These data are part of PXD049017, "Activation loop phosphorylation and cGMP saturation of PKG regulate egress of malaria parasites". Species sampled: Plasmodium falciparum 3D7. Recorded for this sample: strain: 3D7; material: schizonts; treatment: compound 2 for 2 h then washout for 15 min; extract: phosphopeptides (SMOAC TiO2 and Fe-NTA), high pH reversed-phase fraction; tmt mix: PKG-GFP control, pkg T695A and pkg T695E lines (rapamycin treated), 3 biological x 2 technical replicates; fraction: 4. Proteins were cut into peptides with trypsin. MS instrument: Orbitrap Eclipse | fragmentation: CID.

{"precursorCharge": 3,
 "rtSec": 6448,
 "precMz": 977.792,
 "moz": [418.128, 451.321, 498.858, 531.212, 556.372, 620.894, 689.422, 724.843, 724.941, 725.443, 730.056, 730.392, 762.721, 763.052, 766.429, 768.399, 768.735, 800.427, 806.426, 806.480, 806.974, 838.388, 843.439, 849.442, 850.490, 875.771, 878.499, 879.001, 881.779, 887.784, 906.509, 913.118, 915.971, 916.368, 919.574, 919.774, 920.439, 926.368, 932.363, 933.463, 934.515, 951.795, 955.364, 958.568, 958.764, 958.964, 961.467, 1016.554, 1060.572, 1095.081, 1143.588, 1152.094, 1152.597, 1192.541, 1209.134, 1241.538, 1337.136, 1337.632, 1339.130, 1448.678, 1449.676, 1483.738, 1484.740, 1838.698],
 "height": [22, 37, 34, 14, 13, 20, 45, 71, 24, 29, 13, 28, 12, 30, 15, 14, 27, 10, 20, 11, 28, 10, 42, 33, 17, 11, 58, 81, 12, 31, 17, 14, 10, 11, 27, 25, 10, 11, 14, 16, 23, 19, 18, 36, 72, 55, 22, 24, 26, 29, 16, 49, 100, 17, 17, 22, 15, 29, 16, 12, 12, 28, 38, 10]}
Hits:
- (ac)-MDELDSS(ph)FEGSYAHEDLK(tmtpro)K(tmtpro)	about even
- (ac)-MDELDS(ph)SFEGSYAHEDLK(tmtpro)K(tmtpro)	about even
Measured neutral mass: 2930.354 Da
Annotated peaks (top candidate):
| m/z | ion |
|---|---|
| 418.128 | b3 |
| 451.321 | y1 |
| 498.858 | y3^2 |
| 531.212 | b4 |
| 556.372 | y4^2 |
| 620.894 | y5^2 |
| 689.422 | y6^2 |
| 724.941 | y7^2 |
| 725.443 | y7^2+i |
| 806.480 | y8^2 |
| 878.499 | y10^2 |
| 879.001 | y10^2+i |
| 934.515 | y11-17^2 |
| 1016.554 | y12^2 |
| 1152.094 | y15-98^2 |
| 1152.597 | y15-98^2+i |